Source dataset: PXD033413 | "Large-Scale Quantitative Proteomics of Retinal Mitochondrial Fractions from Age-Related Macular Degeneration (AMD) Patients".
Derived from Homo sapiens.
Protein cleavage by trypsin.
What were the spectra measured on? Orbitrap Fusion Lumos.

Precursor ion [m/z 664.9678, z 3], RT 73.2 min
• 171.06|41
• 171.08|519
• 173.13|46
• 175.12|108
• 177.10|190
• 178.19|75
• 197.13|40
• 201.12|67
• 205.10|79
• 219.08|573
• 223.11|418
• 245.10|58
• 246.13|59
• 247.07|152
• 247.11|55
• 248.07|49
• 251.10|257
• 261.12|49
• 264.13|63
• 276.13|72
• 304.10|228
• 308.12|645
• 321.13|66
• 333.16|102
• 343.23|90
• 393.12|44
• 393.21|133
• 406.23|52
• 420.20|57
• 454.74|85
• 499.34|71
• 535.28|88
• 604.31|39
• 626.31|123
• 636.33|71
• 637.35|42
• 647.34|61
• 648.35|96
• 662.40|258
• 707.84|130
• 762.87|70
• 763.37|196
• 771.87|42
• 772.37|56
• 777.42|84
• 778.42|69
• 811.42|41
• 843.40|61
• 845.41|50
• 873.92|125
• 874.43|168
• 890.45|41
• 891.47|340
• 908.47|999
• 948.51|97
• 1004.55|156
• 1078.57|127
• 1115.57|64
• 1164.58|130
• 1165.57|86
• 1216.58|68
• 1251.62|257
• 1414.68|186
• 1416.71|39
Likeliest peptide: DMGFQYSC[Carbamidomethyl]INDYRPVK, secure
Modifications: carbamidomethylation on C8; Formula: C87H129N23O27S2; Calculated mass: 1991.8870 Da; Precursor error: -2.7 ppm; Backbone bonds with an ion: 12 of 15; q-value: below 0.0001; From protein: ADP-ribosyl cyclase/cyclic ADP-ribose hydrolase 2 (BST1, Q10588); Location: 252-267; Observed mass: 1991.882 Da
Identified fragments: 219.08 [a2], 247.07 [b2], 304.10 [b3], 333.16 [int GFQ], 343.23 [y3], 499.34 [y4], 626.31 [y10^2], 662.40 [y5], 707.84 [y11^2], 762.87 [y12-18^2], 763.37 [y12-17^2], 771.87 [y12^2], 777.42 [y6], 845.41 [y13^2], 873.92 [y14^2], 874.43 [y14^2+i], 891.47 [y7], 1004.55 [y8], 1164.58 [y9], 1251.62 [y10], 1414.68 [y11]
Apparently also in the isolation window: SYGIPYIETSAK, 2+, precursor 664.84. Ions: 251.10 [b2], 308.12 [b3], 406.23 [y4], 535.28 [y5], 811.42 [y7], 908.47 [y8], 1078.57 [y10]